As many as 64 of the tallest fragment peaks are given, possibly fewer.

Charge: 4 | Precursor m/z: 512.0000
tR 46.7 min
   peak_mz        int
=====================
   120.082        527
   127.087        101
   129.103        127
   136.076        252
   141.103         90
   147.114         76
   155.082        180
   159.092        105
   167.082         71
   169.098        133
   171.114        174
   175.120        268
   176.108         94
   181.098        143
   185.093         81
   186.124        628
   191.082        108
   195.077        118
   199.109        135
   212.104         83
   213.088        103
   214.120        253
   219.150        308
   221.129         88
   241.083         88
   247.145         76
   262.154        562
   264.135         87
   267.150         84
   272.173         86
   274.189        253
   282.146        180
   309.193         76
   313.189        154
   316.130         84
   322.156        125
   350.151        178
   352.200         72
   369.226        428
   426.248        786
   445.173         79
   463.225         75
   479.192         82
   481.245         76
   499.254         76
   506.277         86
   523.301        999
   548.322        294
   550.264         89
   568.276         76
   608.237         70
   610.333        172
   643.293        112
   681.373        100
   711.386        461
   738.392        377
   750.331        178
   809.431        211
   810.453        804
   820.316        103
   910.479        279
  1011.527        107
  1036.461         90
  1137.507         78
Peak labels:
ion	m/z
int PG-CO	127.087
imm Y	136.076
int PG	155.082
imm W	159.092
int SP-H2O	167.082
int PT-CO	171.114
y1	175.120
int PT-H2O	181.098
int SP	185.093
int PT	199.109
y5^2	262.154
y2	272.173
int WE	316.130
a2	322.156
b2	350.151
y3-NH3	352.200
y3	369.226
y4	426.248
int WEE	445.173
b3	479.192
int PTTAGA	499.254
y5-NH3	506.277
y5	523.301
b4	608.237
y6	610.333
y7	681.373
y8	738.392
y9	809.431
b6-H2O	820.316
y10	910.479
y11	1011.527
Candidates, best first:
1) YWEEETVPTTAGASPGPPR: 99%
Modifications: none | Theoretical neutral mass: 2043.9538 Da | Intensity explained: 52% | Backbone bonds with an ion: 14 of 18 | Protein: WD repeat-containing protein 46 (WDR46, O15213) | Order not fixed by the main ion series: Y1-W2, E5-P8

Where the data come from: The analysed material came from Homo sapiens. Peptides were generated by digestion with trypsin. Ions fragmented via HCD.